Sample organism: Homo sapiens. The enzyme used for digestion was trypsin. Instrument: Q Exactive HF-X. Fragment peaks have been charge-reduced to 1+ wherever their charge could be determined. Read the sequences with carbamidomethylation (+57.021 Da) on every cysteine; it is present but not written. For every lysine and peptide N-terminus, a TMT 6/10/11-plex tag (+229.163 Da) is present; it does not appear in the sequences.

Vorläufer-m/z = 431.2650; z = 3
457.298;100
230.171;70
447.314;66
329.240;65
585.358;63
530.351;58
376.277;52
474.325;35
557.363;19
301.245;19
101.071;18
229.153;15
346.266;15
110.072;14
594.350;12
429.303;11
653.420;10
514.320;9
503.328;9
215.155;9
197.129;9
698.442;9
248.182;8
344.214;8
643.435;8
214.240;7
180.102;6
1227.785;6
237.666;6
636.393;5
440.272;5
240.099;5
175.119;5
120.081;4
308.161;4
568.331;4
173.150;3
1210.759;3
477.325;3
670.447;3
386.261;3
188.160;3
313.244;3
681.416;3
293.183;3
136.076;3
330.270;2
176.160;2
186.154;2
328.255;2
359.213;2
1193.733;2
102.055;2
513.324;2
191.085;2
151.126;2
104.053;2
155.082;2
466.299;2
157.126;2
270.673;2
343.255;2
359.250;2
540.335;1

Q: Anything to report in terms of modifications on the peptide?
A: Yes. To report: oxidation on M5.

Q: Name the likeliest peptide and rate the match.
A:
- VQQLM(ox)AK 99%

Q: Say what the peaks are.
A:
- Imm-Q, 101.071
- Imm-M, 104.053
- whole tag, 230.171
- a1, 301.245
- b1, 329.240
- y1-NH3, 359.250
- y1, 376.277
- a2, 429.303
- b2-NH3, 440.272
- y2, 447.314
- b2, 457.298
- y3-CH4SO, 530.351
- a3, 557.363
- b3-NH3, 568.331
- b3, 585.358
- y3, 594.350
- y4-CH4SO, 643.435
- a4, 670.447
- b4-NH3, 681.416
- b4, 698.442

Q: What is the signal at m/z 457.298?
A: That peak, m/z 457.298, is b2: the first 2 residues (VQ), charge 1+.

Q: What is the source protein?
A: Eukaryotic translation initiation factor 4 gamma 1 (EIF4G1, Q04637), residues 1020 to 1026.

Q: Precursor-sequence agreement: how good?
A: That is an error of -0.3 ppm, since the calculated m/z is 431.2651.

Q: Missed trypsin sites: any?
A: No site was missed.